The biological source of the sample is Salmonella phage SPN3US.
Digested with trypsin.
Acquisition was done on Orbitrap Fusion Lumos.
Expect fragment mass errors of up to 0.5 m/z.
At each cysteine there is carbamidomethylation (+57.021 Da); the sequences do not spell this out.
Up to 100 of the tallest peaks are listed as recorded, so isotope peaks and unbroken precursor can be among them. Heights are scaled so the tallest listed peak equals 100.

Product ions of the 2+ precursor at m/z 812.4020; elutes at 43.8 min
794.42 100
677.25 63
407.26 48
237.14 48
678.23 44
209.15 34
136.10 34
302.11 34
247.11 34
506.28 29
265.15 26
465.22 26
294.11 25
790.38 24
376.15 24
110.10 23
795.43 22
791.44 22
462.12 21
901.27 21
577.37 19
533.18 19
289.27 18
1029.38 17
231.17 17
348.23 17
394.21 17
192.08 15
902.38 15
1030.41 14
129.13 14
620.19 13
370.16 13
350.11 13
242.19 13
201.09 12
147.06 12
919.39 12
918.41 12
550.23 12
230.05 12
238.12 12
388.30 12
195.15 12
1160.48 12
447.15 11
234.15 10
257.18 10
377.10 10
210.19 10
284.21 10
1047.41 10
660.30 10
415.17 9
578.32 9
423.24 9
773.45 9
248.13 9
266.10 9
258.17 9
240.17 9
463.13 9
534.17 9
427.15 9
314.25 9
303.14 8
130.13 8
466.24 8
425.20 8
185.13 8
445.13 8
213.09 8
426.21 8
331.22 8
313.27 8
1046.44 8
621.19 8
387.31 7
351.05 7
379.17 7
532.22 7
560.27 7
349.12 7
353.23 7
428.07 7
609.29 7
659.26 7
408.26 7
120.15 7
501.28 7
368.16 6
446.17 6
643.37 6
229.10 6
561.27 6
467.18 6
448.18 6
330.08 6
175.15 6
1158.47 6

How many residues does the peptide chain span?
Residue count: 15.

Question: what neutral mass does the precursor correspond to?
By the relation M = (m/z − 1.00728) × 2, M is 1622.789 Da.

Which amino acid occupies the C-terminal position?
Lysine, i.e. K.

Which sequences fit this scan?
YTEALQQIGSANNSK, probability 0.99

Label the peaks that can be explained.
677.25,y_7
237.14,a_2
247.11,b_2-H2O
265.15,b_2
465.22,b_4
790.38,y_8
376.15,b_3-H2O
462.12,y_4
533.18,y_5
348.23,y_3
394.21,b_3
129.13,y_1-H2O
620.19,y_6
147.06,y_1
918.41,y_9
550.23,a_5
447.15,b_4-H2O
234.15,y_2
660.30,y_7-NH3
463.13,y_4 13C
534.17,y_5 13C
466.24,b_4 13C
445.13,y_4-NH3
331.22,y_3-NH3
1046.44,y_10
560.27,b_5-H2O
659.26,y_7-H2O

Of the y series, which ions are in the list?
y1, y2, y3, y4, y5, y6, y7, y8, y9 and y10.

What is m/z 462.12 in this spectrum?
The signal at m/z 462.12 is annotated y_4: the last 4 residues (NNSK), charge 1+.